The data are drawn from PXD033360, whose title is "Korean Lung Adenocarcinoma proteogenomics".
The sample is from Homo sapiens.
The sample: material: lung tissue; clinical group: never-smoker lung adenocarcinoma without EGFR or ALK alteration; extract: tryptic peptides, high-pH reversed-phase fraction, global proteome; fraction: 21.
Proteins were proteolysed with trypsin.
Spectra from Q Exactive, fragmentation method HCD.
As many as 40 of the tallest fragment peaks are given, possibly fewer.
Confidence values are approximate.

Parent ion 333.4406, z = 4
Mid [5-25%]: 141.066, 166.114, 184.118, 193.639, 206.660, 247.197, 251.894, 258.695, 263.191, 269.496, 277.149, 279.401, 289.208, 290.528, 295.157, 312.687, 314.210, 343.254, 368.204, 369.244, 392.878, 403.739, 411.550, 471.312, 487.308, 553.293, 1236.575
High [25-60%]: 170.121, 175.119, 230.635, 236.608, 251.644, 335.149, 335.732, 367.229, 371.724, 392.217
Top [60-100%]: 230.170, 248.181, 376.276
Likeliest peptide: [TMT6plex]-RLQDEERR (very strong, 98%)
Formula: C51[13C]4H96N19[15N]O18; Monoisotopic mass: 1329.7316 Da; Mass error: +1.3 ppm; Intensity explained: 27%; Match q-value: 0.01; Measured neutral mass: 1329.733 Da; Order not shown by the fragments: L2-Q3
Assignments:
y1	175.12
y2(2+)	166.11
y3(2+)	230.64
y4(2+)	295.16
b1(2+)	193.64
b3(2+)	314.21
b4(2+)	371.72
cleaved tag	230.17